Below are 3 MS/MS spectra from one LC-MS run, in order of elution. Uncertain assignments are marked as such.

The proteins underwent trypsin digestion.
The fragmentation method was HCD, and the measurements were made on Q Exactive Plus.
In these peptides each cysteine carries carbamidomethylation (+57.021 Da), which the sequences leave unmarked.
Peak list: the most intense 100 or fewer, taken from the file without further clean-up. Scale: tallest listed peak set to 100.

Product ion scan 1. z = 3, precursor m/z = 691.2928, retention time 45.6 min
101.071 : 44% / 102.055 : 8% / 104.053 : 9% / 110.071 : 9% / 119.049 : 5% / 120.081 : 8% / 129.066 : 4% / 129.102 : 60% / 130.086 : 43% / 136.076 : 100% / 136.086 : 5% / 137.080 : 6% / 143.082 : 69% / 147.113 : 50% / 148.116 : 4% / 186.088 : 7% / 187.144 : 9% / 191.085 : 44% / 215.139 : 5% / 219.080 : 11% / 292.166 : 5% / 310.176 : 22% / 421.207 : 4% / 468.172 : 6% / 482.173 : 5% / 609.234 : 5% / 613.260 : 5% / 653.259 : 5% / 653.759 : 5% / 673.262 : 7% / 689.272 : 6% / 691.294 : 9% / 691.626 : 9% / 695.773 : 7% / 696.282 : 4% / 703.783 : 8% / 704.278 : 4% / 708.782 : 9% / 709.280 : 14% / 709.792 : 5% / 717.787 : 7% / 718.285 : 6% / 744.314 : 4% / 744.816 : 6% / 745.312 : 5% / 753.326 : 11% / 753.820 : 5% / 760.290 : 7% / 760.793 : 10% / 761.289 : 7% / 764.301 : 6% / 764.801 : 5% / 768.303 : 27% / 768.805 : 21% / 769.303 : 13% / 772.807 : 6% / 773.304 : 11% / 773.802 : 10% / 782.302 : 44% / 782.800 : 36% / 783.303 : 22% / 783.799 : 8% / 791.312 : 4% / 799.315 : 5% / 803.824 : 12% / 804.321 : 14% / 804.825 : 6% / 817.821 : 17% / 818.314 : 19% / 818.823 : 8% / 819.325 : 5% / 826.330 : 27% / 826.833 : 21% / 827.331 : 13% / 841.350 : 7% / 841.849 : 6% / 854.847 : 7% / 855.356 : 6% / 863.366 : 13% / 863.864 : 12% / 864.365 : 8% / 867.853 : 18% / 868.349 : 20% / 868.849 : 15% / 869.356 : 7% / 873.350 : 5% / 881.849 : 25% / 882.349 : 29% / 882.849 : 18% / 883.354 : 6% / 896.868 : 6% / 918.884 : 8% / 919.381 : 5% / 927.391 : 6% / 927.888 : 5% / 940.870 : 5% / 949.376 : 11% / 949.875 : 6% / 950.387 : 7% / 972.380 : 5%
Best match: SMQGYPFNPCLTEAQYK and a calcium ion in place of two protons (+37.947 Da), position not fixed by the fragments (prob. 0.35) or none of these (prob. 0.65)
Explained peaks: 101.071 [Imm-Q], 104.053 [Imm-M], 120.081 [Imm-F], 129.102 [y1-H2O], 130.086 [y1-NH3], 136.076 [Imm-Y], 137.080 [Imm-Y isotope], 147.113 [y1], 148.116 [y1 isotope], 191.085 [a2], 219.080 [b2], 292.166 [y2-H2O], 310.176 [y2], 421.207 [y3-NH3], 691.294 [p+++], 691.626 [p+++ isotope], 744.314 [y12-H2O++], 744.816 [y12-NH3++], 745.312 [y12-NH3++ isotope], 753.326 [y12++], 854.847 [y14-NH3++], 863.366 [y14++], 863.864 [y14++ isotope], 864.365 [y14++ 2nd isotope], 918.884 [y15-NH3++], 919.381 [y15-NH3++ isotope], 927.391 [y15++], 927.888 [y15++ isotope]

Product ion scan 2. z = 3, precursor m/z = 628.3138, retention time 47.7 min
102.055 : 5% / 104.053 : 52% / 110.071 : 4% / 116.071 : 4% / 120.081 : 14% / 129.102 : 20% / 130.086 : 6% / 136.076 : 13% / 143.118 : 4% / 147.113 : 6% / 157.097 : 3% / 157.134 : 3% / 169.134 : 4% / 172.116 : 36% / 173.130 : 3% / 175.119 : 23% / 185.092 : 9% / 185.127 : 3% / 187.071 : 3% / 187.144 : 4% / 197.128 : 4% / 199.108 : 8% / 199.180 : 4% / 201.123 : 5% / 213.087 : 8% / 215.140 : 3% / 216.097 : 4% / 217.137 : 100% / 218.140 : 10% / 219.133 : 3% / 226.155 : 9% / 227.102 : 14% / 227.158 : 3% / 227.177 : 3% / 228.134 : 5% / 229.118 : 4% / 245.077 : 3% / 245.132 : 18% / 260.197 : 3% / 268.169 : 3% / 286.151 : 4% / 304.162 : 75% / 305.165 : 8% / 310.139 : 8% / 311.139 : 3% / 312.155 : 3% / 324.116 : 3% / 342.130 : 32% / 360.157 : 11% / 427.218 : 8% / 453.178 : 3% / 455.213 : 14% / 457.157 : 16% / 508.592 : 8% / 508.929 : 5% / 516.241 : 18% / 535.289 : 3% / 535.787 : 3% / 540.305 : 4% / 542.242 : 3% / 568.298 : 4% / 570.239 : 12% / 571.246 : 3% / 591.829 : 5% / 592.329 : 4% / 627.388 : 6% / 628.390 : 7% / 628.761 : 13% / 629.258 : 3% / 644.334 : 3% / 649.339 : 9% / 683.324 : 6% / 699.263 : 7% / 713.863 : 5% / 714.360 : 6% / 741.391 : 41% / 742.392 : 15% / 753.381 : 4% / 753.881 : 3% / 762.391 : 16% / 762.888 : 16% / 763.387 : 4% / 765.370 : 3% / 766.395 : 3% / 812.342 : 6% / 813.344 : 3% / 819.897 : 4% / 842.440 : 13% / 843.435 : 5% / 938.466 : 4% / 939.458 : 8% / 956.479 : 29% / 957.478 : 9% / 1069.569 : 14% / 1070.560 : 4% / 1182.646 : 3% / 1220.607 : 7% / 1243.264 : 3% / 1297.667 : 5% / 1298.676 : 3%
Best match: not identified

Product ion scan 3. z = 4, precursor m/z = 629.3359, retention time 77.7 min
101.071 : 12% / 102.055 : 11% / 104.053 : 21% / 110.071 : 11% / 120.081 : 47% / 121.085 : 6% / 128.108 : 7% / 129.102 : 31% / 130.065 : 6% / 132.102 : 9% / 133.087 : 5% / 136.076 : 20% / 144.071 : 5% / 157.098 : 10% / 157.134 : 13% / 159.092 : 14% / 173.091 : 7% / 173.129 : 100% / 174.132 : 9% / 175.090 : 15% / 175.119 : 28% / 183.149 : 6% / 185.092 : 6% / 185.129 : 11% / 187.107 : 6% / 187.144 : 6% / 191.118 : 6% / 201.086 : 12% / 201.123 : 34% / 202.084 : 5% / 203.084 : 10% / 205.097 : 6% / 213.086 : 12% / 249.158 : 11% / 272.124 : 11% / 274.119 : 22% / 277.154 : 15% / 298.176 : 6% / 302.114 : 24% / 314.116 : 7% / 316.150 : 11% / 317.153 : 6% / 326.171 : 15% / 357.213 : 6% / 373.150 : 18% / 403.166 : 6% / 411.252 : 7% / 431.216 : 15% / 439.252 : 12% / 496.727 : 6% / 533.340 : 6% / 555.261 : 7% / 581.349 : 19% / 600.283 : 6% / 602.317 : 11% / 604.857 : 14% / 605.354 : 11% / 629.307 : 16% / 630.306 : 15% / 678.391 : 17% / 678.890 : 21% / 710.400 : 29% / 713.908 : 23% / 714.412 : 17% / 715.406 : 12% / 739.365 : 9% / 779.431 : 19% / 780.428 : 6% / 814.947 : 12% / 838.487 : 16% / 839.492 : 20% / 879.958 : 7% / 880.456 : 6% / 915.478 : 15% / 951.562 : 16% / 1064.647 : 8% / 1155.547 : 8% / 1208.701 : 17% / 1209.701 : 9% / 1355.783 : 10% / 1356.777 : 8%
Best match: unidentified